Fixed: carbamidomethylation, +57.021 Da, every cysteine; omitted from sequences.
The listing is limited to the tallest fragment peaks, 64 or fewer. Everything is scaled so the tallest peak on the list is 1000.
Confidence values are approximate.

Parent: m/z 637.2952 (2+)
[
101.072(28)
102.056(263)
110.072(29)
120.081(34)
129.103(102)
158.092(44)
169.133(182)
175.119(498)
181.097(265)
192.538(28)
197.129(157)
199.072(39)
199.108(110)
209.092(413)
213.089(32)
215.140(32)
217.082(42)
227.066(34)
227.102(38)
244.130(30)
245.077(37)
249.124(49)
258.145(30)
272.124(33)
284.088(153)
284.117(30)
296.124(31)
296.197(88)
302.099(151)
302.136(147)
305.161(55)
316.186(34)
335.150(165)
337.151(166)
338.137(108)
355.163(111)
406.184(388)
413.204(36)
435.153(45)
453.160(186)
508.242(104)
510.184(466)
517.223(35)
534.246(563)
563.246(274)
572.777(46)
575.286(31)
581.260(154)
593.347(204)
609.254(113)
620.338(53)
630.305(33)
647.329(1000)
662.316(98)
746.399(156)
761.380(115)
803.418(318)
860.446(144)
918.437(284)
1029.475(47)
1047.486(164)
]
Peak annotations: 175.12: y1, 335.15: y2, 406.18: y3, 534.25: y4, 647.33: y5, 746.40: y6, 803.42: y7, 918.44: y8, 1047.49: y9, 572.78: y10++, 227.10: b2, 158.09: y1-NH3, 517.22: y4-NH3, 630.31: y5-NH3, 1029.48: y9-H2O, 209.09: b2-H2O, 338.14: b3-H2O, 453.16: b4-H2O, 510.18: b5-H2O, 609.25: b6-H2O, 102.06: a1, 199.11: a2, 217.08: ED-CO internal, 227.07: ED-H2O internal, 245.08: ED internal, 272.12: DGV internal, 284.09: EDG-H2O internal, 302.10: EDG internal, 101.07: imm Q
Proposed peptide: EPEDGVLQACR
Assignment confidence: confident, 99%
Mods: only the fixed ones; Formula: C51H84N16O20S; Calculated monoisotopic mass: 1272.5769 Da; Bonds covered: 10 of 10; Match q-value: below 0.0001; Protein match: Oxidoreductase, aldo/keto reductase family (MXAN_0303, Q1DFJ0); Neutral mass: 1272.576 Da; Order not fixed by the main ion series: none

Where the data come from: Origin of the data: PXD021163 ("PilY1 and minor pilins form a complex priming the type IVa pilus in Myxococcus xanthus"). organism=Myxococcus xanthus DK 1622. Experimental condition: strain: DK1622 derivative. Enzyme used for proteolysis: trypsin. Spectra from Q Exactive.